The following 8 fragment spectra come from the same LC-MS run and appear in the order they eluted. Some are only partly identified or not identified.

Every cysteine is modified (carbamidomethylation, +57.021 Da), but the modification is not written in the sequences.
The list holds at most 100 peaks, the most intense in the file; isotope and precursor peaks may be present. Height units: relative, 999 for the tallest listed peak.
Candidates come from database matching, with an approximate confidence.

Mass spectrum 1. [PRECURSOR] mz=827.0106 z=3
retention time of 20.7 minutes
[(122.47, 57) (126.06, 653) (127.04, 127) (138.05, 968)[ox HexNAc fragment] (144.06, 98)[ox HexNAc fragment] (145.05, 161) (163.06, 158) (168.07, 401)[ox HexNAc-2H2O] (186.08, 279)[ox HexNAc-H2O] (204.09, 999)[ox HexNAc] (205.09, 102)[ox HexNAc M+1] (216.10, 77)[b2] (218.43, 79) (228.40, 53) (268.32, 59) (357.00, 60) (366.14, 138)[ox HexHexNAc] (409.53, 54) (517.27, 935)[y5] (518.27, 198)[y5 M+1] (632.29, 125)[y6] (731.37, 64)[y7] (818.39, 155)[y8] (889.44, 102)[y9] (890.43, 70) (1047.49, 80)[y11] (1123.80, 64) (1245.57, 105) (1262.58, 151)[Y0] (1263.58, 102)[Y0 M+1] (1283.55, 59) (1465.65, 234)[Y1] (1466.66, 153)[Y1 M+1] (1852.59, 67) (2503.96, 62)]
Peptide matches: {"TN[Glycan:HexNAc2Hex5]GTASVDPSTGR": "fairly confident, 90%"}
Error: -1.1 ppm

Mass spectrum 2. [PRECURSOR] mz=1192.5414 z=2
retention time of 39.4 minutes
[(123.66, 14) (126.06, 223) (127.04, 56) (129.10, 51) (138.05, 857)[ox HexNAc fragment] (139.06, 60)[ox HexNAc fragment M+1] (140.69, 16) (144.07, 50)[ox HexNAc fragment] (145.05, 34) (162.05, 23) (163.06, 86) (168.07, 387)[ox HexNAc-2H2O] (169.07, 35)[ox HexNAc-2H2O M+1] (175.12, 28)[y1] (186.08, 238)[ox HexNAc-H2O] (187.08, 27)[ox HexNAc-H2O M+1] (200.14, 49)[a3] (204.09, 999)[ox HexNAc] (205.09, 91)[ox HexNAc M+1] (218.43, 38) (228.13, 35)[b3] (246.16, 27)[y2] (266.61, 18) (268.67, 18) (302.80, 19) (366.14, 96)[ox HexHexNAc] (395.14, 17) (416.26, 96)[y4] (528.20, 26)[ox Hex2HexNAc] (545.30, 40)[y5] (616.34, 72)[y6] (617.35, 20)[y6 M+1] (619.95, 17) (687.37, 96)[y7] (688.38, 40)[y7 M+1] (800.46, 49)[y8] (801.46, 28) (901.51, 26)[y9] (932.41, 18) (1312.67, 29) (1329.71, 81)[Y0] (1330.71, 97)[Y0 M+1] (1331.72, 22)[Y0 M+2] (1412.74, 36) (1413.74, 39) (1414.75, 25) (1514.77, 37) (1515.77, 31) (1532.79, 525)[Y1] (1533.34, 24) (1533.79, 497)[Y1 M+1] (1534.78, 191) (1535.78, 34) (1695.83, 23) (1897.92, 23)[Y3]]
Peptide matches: {"LGGN[Glycan:HexNAc2Hex4]STLAAEGLAR": "fairly confident, 90%"}
Error: -2.8 ppm

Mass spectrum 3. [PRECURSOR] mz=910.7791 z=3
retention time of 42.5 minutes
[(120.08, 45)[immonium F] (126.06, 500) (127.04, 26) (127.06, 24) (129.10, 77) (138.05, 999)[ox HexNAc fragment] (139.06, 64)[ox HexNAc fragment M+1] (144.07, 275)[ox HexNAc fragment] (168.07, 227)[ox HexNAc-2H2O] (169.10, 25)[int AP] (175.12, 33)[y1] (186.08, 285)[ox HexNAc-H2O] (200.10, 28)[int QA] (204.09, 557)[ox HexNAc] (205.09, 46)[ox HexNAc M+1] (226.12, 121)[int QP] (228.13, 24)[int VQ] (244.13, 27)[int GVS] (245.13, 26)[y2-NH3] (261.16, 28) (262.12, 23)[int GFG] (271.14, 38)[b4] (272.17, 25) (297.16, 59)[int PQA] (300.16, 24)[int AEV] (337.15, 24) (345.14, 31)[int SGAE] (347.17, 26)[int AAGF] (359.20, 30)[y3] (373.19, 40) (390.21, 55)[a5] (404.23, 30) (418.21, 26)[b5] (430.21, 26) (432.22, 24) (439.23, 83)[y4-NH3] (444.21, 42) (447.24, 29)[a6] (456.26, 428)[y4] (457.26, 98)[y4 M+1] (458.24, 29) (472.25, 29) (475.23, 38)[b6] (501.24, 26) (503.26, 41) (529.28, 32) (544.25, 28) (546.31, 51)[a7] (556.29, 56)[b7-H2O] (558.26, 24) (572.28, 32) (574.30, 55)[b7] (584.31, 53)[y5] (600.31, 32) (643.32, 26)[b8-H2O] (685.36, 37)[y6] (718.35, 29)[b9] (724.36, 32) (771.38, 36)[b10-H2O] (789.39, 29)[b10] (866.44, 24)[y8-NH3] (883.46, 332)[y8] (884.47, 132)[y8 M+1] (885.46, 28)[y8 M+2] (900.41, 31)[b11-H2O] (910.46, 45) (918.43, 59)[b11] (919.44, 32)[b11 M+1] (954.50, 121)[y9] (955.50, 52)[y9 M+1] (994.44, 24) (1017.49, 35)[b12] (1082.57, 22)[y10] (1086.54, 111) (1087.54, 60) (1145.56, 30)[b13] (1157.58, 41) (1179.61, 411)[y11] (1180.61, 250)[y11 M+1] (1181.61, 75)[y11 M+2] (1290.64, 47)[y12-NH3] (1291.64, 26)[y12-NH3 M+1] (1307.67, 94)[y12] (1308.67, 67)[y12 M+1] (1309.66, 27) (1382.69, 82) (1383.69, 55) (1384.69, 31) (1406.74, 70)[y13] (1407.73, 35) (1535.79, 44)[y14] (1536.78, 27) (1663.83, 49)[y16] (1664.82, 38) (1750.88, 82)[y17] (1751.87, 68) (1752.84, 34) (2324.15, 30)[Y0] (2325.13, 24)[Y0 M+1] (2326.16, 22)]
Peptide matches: {"AAAGFGVSGAEVQPQAPTTQPPSR plus O-linked sugar of composition HexNAc2 (+406.159 Da), site not determined": "fairly confident, 90%"}

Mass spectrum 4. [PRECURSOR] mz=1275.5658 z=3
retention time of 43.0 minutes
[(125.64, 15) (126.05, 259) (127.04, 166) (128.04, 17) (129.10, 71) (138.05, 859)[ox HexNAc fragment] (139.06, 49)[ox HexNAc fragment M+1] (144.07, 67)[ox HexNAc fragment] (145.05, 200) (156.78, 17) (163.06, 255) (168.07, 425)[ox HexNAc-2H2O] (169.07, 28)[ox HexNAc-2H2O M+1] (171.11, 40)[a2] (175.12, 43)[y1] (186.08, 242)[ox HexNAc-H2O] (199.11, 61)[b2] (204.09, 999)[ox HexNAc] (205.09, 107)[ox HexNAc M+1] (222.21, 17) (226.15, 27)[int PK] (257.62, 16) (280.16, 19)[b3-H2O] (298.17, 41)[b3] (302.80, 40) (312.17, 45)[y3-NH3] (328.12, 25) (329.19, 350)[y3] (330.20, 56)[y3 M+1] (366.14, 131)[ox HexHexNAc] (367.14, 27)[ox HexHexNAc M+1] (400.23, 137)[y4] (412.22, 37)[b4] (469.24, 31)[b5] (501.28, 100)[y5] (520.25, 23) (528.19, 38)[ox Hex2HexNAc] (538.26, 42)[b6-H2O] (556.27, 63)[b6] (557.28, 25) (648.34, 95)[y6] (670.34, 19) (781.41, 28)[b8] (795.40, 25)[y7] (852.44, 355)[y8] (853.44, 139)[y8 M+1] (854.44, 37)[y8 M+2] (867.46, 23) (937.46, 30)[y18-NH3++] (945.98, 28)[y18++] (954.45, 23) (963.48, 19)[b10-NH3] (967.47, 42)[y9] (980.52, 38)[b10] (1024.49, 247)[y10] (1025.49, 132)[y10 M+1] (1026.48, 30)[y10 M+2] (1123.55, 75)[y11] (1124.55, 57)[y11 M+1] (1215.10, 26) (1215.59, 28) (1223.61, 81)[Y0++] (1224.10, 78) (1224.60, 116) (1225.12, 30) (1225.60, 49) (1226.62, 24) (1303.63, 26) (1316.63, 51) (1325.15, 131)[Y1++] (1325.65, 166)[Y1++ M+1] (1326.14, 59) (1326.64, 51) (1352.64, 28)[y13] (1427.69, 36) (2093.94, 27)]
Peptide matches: {"TPVNGSPKQANQTVGDGFFTAPGR with an N-glycan of composition HexNAc2Hex6 (+1378.476 Da); the site is not settled": "fairly confident, 90%"}

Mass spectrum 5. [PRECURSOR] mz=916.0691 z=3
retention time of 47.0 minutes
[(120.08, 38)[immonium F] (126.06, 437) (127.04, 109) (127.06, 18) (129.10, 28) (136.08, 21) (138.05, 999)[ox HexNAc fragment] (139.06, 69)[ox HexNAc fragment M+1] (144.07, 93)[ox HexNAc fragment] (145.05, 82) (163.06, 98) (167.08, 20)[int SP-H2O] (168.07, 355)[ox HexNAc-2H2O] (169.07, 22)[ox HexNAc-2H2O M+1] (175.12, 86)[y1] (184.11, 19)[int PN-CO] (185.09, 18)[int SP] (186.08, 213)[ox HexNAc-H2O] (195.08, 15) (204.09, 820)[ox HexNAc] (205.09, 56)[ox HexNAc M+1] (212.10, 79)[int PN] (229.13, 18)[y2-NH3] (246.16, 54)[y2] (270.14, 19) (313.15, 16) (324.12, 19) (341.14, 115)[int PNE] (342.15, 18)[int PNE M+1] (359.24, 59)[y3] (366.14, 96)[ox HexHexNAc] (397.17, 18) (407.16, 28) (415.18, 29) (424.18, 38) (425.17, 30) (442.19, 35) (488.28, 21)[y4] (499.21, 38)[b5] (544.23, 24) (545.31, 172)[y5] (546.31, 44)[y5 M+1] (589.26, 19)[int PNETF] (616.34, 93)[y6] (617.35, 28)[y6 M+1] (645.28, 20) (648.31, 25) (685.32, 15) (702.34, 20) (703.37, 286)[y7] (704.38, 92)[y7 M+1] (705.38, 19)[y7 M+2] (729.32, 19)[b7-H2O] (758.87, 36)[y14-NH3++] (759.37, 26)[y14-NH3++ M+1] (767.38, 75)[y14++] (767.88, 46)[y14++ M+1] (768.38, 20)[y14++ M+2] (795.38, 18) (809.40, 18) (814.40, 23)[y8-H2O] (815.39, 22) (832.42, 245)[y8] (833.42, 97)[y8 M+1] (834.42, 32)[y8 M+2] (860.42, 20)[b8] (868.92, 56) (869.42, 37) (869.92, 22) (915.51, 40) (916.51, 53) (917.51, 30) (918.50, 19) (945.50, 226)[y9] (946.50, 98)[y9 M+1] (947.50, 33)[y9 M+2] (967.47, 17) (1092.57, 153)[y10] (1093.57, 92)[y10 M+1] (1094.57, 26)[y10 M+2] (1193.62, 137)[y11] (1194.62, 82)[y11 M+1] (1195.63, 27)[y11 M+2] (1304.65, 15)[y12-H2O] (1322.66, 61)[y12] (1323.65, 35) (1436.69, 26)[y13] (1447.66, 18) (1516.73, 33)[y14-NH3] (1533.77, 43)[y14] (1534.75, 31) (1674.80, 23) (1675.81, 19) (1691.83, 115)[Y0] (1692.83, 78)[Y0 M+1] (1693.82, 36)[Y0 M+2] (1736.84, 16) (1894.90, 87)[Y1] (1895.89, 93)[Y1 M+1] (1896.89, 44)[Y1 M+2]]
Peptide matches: {"ASPN[Glycan:HexNAc2Hex4]ETFLESAGEIAR": "fairly confident, 90%"}
Error: -0.3 ppm

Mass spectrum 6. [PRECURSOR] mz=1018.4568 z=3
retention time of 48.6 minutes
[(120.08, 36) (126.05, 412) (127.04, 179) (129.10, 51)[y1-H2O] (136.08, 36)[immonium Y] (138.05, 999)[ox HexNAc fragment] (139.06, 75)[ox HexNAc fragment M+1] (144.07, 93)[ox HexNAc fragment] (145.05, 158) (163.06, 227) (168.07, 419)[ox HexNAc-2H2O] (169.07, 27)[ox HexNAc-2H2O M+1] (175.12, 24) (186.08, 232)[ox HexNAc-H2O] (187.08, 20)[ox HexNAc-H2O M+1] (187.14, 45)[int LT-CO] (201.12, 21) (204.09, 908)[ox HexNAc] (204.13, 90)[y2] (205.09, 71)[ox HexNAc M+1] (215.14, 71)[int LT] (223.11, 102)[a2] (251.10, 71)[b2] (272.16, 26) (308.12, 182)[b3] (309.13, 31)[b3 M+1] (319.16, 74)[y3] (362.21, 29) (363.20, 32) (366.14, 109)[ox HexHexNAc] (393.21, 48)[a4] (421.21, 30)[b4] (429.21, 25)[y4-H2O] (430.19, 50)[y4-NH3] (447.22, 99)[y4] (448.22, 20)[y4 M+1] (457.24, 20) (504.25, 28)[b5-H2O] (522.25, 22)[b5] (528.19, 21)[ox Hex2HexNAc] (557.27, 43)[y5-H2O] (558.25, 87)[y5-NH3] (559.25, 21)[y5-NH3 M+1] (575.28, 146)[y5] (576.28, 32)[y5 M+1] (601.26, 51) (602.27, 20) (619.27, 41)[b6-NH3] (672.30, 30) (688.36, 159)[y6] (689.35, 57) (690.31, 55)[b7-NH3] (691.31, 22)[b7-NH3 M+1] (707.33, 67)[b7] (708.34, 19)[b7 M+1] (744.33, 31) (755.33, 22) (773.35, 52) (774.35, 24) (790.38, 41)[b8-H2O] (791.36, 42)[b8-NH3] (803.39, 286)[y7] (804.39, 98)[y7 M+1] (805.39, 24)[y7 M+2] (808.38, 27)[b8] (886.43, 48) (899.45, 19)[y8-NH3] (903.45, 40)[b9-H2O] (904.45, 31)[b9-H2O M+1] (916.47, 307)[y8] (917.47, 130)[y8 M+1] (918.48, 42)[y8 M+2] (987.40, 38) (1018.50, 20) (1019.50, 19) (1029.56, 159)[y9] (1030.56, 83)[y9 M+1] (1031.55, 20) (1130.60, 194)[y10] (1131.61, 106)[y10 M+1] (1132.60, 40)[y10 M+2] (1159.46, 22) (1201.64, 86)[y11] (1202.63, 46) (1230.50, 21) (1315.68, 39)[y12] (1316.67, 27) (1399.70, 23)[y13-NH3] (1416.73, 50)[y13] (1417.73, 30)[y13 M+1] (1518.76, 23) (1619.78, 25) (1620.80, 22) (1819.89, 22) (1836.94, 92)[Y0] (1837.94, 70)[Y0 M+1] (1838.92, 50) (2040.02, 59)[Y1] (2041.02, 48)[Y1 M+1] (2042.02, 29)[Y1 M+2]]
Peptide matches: {"SYGLTN[Glycan:HexNAc2Hex5]ATIIDIQQDGK": "fairly confident, 90%"}
Error: -0.3 ppm | Protein: Aspergillopepsin, putaitve (AFUA_7G01200, Q4WAG2) | Location: 242-258

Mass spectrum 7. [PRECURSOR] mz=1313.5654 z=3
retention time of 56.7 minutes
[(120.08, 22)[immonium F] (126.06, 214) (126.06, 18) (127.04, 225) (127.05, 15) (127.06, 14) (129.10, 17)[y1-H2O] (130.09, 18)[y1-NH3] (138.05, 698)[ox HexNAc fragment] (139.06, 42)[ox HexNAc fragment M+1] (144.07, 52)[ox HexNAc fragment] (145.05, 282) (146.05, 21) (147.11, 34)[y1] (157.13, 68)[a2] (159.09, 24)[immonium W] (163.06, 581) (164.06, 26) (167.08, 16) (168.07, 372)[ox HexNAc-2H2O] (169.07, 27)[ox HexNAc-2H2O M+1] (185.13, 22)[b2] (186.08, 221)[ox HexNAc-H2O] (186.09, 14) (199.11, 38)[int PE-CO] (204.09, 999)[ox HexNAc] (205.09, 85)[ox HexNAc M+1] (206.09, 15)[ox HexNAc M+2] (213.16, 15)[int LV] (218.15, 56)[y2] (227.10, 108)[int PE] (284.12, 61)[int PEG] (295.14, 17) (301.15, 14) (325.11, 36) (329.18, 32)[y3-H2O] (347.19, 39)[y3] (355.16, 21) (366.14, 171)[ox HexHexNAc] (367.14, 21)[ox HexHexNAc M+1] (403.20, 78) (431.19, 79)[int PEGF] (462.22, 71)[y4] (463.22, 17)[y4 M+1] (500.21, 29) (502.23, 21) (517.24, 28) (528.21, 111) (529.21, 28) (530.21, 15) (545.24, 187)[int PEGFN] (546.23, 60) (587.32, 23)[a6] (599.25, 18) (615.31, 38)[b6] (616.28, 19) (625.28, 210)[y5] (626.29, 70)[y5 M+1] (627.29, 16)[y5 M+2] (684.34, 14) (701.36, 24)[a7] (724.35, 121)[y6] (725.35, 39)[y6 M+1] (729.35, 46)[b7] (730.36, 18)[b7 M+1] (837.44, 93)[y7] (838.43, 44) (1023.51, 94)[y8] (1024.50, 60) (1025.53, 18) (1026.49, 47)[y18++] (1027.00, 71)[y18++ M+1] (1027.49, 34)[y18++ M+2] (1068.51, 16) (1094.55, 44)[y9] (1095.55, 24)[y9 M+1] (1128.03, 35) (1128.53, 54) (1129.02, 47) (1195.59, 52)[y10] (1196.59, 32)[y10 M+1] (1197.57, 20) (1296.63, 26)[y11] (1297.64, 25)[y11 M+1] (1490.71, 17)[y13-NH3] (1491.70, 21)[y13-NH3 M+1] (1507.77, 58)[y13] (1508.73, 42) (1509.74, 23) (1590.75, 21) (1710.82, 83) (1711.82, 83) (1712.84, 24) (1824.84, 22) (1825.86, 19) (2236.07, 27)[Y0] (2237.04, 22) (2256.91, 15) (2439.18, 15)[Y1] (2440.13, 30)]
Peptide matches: {"AIPEGFNPN[Glycan:HexNAc2Hex8]TTAWLVYDEAK": "fairly confident, 90%"}
Error: +2.1 ppm

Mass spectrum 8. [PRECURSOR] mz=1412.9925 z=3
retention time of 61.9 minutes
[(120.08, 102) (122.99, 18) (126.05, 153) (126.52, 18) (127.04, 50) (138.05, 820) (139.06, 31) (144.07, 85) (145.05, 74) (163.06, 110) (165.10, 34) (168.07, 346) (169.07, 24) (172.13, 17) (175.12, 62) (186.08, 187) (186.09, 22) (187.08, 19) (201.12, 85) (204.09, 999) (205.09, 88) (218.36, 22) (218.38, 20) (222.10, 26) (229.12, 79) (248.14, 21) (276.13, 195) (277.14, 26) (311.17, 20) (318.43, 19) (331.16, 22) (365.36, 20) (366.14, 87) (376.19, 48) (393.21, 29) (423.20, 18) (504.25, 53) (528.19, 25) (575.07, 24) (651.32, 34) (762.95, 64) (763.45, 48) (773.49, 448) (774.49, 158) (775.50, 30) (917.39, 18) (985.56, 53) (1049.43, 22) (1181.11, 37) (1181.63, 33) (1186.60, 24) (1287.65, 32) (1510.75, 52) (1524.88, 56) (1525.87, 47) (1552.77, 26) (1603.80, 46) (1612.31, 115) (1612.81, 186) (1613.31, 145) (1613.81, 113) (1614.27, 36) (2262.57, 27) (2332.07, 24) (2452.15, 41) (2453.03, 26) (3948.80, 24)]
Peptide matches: unassigned

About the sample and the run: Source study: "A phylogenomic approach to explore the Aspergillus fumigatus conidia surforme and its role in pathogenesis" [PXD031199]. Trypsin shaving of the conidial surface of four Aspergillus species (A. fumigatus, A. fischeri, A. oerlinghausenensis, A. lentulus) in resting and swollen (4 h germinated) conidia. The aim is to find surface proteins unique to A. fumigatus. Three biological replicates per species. The sample: material: conidial surface peptides (trypsin shaving); medium: potato dextrose agar. enzyme=trypsin. MS used: Q Exactive HF.